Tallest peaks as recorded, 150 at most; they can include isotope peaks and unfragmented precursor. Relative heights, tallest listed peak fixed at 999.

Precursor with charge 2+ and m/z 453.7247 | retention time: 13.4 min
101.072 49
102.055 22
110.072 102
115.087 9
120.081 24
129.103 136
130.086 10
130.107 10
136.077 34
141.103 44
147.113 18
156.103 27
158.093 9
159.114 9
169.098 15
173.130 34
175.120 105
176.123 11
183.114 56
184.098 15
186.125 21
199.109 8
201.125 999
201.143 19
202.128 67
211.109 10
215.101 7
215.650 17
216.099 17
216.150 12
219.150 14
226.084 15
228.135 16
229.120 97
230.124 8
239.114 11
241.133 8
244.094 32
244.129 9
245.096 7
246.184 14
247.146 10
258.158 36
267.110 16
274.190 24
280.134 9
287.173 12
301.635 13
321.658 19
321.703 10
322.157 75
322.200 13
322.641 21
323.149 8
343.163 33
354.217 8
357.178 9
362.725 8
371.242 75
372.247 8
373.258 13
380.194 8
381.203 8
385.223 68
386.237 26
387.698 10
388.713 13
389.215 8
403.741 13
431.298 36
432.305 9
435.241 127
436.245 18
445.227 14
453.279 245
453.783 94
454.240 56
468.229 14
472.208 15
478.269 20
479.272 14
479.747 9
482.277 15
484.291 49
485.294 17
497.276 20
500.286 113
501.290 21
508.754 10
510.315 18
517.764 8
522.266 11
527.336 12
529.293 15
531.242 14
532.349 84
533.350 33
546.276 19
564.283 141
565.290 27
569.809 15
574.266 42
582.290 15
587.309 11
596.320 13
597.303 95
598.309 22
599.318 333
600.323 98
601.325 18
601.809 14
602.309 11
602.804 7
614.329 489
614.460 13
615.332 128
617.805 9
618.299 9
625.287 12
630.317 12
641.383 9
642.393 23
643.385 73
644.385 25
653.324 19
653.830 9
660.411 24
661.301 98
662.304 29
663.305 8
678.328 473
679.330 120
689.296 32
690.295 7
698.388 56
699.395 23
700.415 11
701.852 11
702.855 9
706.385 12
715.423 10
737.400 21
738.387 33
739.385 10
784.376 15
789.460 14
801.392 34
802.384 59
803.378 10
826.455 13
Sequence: DLNELM(+15.99)R [0.98]
PTMs: oxidation on M6
Chemical formula: C36H63N11O14S
Calculated mass: 905.4277 Da
Share of listed intensity explained: 52%
Fragment ions: immonium E at 102.055, y1-NH3 at 158.093, y1 at 175.120, y1+i at 176.123, a2 at 201.125, a2+i at 202.128, b2-H2O at 211.109, internal-NE-CO at 216.099, internal-NE-H2O at 226.084, internal-LN at 228.135, b2 at 229.120, b2+i at 230.124, internal-NE at 244.094, internal-NE+i at 245.096, y2-CH4SO at 258.158, y2 at 322.157, b3 at 343.163, internal-LNE at 357.178, y3-CH4SO at 371.242, y3-CH4SO+i at 372.247, y6-NH3(2+) at 387.698, y3 at 435.241, y3+i at 436.245, b4 at 472.208, y4-CH4SO at 500.286, y4-CH4SO+i at 501.290, y4-H2O at 546.276, y4 at 564.283, y4+i at 565.290, y5-CH4SO at 614.329, y5-CH4SO+i at 615.332, y5-NH3 at 661.301, y5-NH3+i at 662.304, y5-NH3+2i at 663.305, y5 at 678.328, y5+i at 679.330
Likely interfering peptide: RIDVDVQTGKVK (3+), giving y1 at 147.113, y2 at 246.184, b3 at 385.223, y4 at 431.298, b4 at 484.291, y5 at 532.349, b5 at 599.318, y6 at 660.411, b6 at 698.388

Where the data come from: Sample source (organism): Acididesulfobacillus acetoxydans. Experimental condition: strain: DSM 29876; material: cells; medium: anoxic basal medium with glycerol and yeast extract; time: mid-exponential phase; treatment: nitrate as electron acceptor (20 mM nitrate). Protease: trypsin. Fragmentation by HCD; spectra measured on Orbitrap Exploris 480.